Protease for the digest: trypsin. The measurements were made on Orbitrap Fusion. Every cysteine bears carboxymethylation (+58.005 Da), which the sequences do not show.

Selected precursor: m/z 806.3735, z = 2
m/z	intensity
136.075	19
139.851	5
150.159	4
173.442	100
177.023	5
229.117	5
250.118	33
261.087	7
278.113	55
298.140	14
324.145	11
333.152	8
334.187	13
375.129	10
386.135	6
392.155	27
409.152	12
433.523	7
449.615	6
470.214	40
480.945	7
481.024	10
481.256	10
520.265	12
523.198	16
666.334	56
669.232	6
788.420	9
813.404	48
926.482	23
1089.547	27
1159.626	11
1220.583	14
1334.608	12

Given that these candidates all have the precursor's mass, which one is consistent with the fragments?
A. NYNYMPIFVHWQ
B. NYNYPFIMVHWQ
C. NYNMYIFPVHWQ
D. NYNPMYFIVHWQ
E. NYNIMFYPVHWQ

Answer: C (NYNMYIFPVHWQ).

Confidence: confident, 99%
Peaks accounted for: 333.152 y2 | 470.214 y3 | 666.334 y5 | 813.404 y6 | 926.482 y7 | 1089.547 y8 | 1220.583 y9 | 278.113 b2 | 392.155 b3 | 523.198 b4 | 261.087 b2-NH3 | 375.129 b3-NH3 | 669.232 b5-NH3 | 250.118 a2 | 324.145 int HW | 334.187 int PVH | 409.152 int YNM | 481.256 int FPVH | 520.265 int PVHW | 136.075 imm. Y